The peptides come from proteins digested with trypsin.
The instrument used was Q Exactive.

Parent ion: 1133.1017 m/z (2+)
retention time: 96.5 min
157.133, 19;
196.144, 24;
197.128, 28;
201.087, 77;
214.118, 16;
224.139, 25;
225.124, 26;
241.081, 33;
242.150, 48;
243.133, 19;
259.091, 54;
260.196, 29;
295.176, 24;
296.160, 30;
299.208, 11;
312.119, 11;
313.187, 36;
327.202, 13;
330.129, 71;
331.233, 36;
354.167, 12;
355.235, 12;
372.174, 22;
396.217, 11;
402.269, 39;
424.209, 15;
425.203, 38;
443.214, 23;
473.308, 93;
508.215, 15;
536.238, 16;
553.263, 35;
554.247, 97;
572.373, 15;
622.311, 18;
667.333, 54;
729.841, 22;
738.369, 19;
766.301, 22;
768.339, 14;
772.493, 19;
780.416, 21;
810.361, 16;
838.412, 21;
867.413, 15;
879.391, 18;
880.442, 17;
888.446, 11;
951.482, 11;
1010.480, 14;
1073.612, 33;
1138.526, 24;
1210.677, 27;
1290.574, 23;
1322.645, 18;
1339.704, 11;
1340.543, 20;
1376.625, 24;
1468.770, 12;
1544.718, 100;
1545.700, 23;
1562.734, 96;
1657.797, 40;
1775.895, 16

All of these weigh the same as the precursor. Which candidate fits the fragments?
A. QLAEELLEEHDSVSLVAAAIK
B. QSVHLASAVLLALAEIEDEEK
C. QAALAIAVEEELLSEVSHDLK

QLAEELLEEHDSVSLVAAAIK (A). Matched b and y ions per candidate: 12 for A, 0 for B and 1 for C.

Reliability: 99%
Fragment assignments: 201.087 [internal-AE], 214.118 [internal-AAA], 224.139 [b2-H2O], 225.124 [b2-NH3], 241.081 [internal-EE-H2O], 242.150 [b2], 243.133 [internal-EL], 259.091 [internal-EE], 260.196 [y2], 295.176 [b3-H2O], 296.160 [b3-NH3], 312.119 [internal-AEE-H2O], 313.187 [b3], 327.202 [internal-AAAI], 330.129 [internal-AEE], 331.233 [y3], 354.167 [internal-EEL-H2O], 355.235 [internal-LVAA], 372.174 [internal-EEL], 402.269 [y4], 425.203 [b4-NH3], 443.214 [internal-LAEE], 473.308 [y5], 553.263 [b5-H2O], 554.247 [b5-NH3], 572.373 [y6], 667.333 [b6-NH3], 772.493 [y8], 780.416 [b7-NH3], 838.412 [b15-H2O²⁺], 888.446 [b16-NH3²⁺], 1073.612 [y11], 1210.677 [y12], 1290.574 [b11-NH3], 1339.704 [y13], 1376.625 [b12-H2O], 1468.770 [y14], 1562.734 [b14-H2O], 1775.895 [b16-NH3]